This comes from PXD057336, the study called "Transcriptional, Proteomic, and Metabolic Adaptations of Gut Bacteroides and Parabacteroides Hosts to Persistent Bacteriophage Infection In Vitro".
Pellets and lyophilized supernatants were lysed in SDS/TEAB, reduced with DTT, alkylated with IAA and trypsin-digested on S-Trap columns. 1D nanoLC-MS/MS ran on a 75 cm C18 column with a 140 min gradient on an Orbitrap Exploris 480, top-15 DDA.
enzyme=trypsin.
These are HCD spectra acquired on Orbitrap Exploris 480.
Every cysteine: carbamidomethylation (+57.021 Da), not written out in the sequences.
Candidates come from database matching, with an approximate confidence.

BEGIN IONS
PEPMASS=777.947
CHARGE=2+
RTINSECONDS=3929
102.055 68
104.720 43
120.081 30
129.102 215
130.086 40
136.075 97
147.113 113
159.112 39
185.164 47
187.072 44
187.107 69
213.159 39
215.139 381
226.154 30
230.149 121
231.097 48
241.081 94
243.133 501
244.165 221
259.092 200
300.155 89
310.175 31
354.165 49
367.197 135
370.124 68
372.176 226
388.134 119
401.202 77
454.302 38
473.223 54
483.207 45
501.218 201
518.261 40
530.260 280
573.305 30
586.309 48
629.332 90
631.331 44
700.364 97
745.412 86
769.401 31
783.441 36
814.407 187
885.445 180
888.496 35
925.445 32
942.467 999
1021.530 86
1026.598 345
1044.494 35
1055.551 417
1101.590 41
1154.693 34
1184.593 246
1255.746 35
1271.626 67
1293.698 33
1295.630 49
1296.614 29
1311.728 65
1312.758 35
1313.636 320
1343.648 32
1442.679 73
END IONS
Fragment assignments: y1-H2O 129.102 | y1-NH3 130.086 | immonium Y 136.075 | y1 147.113 | b2 187.072 | y2-H2O 226.154 | y2 244.165 | b3 300.155 | b4 401.202 | y4 454.302 | y9 1026.598 | b10 1101.590 | y10 1154.693 | y11 1255.746 | b12 1311.728
Assignment: DALTKPLYQAPIPK, almost certain
Bonds covered: 7 of 13; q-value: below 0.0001; Measured neutral mass: 1553.879 Da
Likely interfering peptide: IEEELGANAVYGYK (2+), giving b2 243.133 | y2 310.175 | y3 367.197 | b3 372.176 | b4 501.218 | y4 530.260 | y5 629.332 | y6 700.364 | y7 814.407 | y8 885.445 | y9 942.467 | y10 1055.551 | y11 1184.593 | y12 1313.636 | y13 1442.679